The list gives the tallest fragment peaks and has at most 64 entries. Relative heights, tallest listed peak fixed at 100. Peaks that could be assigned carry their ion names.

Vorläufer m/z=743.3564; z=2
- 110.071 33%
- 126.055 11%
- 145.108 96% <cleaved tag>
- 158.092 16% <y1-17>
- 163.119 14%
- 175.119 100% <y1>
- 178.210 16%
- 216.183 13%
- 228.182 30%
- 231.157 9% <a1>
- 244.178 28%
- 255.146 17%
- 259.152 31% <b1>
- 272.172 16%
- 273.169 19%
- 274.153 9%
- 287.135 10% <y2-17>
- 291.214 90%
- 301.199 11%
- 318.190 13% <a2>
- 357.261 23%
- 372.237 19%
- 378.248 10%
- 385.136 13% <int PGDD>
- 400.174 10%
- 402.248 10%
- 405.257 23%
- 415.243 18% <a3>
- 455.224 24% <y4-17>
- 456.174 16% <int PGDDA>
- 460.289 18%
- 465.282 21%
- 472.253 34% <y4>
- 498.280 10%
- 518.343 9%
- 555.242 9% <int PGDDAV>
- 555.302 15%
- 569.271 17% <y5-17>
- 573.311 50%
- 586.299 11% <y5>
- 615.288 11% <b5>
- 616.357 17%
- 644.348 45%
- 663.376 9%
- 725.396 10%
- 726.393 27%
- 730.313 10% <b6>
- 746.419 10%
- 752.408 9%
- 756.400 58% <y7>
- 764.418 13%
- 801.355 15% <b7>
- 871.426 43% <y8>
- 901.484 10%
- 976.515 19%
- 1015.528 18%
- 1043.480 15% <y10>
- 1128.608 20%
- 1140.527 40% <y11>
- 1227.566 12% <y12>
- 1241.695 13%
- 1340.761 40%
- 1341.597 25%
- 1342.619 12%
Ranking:
  (+144.10)-NSPGDDAVNPAER [0.99]
Chemical formula: C57[13C]3H96N19[15N]O24 | Monoisotopic mass: 1484.6977 Da | Explained intensity: 43% | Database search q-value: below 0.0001 | Protein's organism: Mus musculus

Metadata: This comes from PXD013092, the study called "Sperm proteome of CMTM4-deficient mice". Species sampled: Mus musculus. Conditions of this sample: material: sperm; itraq mix: Cmtm4 knockout and wild type. The peptides come from proteins digested with trypsin. Spectrometer: Q Exactive.